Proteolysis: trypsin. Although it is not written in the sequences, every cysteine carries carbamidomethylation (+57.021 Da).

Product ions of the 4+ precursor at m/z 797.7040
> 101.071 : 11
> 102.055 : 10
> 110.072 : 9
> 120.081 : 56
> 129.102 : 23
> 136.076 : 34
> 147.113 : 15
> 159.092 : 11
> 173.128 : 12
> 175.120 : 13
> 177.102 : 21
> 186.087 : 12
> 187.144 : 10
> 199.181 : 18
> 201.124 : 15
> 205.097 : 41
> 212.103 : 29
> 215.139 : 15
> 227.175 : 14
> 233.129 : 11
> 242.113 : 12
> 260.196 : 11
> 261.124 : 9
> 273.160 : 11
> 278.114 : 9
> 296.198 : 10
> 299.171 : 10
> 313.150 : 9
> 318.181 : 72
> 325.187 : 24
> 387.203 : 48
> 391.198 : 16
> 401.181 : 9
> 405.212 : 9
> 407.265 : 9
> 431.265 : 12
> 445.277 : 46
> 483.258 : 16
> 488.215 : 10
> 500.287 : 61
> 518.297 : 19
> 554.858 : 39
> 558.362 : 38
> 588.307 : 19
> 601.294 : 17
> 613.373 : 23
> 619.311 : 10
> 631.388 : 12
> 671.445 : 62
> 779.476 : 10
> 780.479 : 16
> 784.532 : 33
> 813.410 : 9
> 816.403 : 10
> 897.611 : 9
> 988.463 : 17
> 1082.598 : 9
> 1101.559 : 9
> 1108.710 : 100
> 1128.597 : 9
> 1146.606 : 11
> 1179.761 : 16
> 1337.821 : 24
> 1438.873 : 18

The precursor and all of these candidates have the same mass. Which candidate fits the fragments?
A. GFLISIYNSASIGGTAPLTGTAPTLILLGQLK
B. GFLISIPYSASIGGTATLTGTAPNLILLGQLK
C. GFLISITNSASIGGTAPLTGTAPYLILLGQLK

B
In terms of matched b and y ions, the counts are 12 for A, 15 for B and 12 for C.

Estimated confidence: 0.99
Fragment matches: imm Q at 101.07; imm F at 120.08; y1-H2O at 129.10; imm Y at 136.08; y1 at 147.11; internal-IS-CO at 173.13; a2 at 177.10; internal-GQ at 186.09; internal-TL-CO at 187.14; internal-LI-CO at 199.18; internal-IS at 201.12; b2 at 205.10; internal-PN at 212.10; internal-TL at 215.14; internal-LI at 227.18; internal-PY-CO at 233.13; y2 at 260.20; internal-PY at 261.12; internal-LGQ at 299.17; b3 at 318.18; internal-PNL at 325.19; b4 at 431.27; y4 at 445.28; b5-H2O at 500.29; b5 at 518.30; y10^2 at 554.86; y5 at 558.36; b6-H2O at 613.37; internal-PYSASI at 619.31; y6 at 671.45; y7 at 784.53; y8 at 897.61; y10 at 1108.71; y13 at 1337.82; y14 at 1438.87